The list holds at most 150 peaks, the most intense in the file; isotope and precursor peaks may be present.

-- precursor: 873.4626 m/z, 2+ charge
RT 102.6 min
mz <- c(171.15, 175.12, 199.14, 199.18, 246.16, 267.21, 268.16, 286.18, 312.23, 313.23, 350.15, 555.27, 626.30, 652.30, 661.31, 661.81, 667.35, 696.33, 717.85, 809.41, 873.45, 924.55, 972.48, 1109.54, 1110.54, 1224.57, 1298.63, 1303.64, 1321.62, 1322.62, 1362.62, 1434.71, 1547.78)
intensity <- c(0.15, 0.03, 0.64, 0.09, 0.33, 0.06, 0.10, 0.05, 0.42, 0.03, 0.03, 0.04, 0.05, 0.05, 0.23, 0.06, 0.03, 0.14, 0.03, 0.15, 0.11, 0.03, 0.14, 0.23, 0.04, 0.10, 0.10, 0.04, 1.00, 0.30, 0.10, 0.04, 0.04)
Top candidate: VVIIPDHYIFTSDAR
Assignment confidence: 99%
Molecular formula: C81H124N20O23
Calculated monoisotopic mass: 1744.9148 Da
Precursor error: -2.4 ppm
Precursor neutral mass: 1744.911 Da
Order taken from the database: F10-D13
Matched peaks:
y1 175.12
y2 246.16
y6 696.33
y7 809.41
y8 972.48
y9 1109.54
y9^2 555.27
y10 1224.57
y11 1321.62
y11^2 661.31
y12 1434.71
y12^2 717.85
y13 1547.78
b2 199.14
b3 312.23
y11-H2O^2 652.30
a2 171.15
int. PDH 350.15
int. PDHYI 626.30
b3 iso1 313.23
y11^2 iso1 661.81
y9 iso1 1110.54
y11 iso1 1322.62

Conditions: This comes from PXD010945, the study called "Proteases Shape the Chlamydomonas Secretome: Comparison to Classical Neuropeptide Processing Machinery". Species of origin: Chlamydomonas reinhardtii. Conditions of this sample: material: soluble secretome of mating gametes; extract: SDS-PAGE gel slice, tryptic digest. The digesting enzyme was trypsin. Spectrometer: Orbitrap Fusion.